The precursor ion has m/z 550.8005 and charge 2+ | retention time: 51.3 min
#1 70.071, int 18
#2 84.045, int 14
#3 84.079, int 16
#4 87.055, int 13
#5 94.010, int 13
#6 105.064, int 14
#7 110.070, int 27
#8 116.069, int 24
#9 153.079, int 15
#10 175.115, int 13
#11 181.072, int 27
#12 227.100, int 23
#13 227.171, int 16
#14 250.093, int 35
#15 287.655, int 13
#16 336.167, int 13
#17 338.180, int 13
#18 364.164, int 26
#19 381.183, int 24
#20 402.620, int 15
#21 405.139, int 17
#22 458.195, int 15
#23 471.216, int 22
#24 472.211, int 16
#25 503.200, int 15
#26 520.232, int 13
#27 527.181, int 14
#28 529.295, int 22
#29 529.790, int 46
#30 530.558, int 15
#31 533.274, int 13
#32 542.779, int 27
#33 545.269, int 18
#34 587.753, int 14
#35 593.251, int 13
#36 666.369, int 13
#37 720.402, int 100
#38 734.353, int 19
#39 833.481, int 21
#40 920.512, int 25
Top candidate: (carb)-HSIPTLAYR, probability 0.90
Modifications: carbamylation on the N-terminus | Molecular formula: C49H77N15O14 | Precursor error: +8.2 ppm | Explained intensity: 36% | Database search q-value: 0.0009 | Source protein: MBL fold metallo-hydrolase (elaC, I3R891) | Position in protein: 136-144 | Organism: Haloferax mediterranei | Measured neutral mass: 1099.586 Da | Order not fixed by the main ion series: P4-A7
Assignments:
y_1 175.115
y_2 338.180
y_6 720.402
y_7 833.481
y_8 920.512
b_1 181.072
b_3 381.183
b_2-H2O 250.093
a_1 153.079
immonium H 110.070

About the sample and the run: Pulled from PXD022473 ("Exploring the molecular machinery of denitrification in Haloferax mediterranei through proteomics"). Taxon: Haloferax mediterranei ATCC 33500. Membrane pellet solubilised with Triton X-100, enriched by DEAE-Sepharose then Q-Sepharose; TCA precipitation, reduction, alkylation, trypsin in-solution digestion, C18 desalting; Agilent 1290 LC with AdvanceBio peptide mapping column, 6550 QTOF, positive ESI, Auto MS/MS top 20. Experimental condition: strain: R-4 (ATCC 33500); material: membrane fraction (detergent micelles); genotype: wild type; treatment: anaerobic with 50 mM nitrate (denitrifying); time: 6 days anaerobic incubation; medium: 20% salt water with 0.5% yeast extract; extract: Triton X-100 solubilised membrane proteins; method: reversed-phase peptide LC, positive ESI QTOF, Auto MS/MS. Proteolytic enzyme: trypsin. Fragmentation technique: CID.